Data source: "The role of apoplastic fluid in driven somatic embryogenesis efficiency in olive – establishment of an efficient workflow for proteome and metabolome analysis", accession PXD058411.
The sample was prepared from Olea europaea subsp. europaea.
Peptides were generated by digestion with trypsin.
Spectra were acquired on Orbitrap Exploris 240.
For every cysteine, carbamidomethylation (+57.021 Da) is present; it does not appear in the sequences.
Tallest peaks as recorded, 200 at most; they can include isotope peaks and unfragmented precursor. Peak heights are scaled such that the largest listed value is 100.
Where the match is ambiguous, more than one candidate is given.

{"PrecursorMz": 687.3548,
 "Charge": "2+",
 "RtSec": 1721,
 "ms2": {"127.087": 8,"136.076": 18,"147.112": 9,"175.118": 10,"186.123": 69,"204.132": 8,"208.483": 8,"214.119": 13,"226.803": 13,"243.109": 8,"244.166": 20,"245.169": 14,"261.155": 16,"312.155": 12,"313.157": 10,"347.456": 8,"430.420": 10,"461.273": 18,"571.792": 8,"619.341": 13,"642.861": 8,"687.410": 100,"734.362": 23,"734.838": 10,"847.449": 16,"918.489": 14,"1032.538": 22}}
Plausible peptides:
1) NVQNALN[+0.9840]SASLGGK, secure
Molecular formula: C56H96N18O22
Monoisotopic mass: 1372.6947 Da
Matched intensity: 49%
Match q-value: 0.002
Protein match: glucan endo-1,3-beta-D-glucosidase (OLEA9_A035282, A0A8S0Q9V1)
Neutral mass: 1372.695 Da
Residues the ladder does not order: N1-V2, S8-A9, S10-L11
Peaks accounted for:
- 147.112: y1
- 204.132: y2
- 261.155: y3
- 461.273: y5
- 619.341: y7
- 734.362: y8
- 847.449: y9
- 918.489: y10
- 1032.538: y11
- 214.119: b2
- 571.792: y12-H2O^2
- 186.123: a2
- 243.109: int QN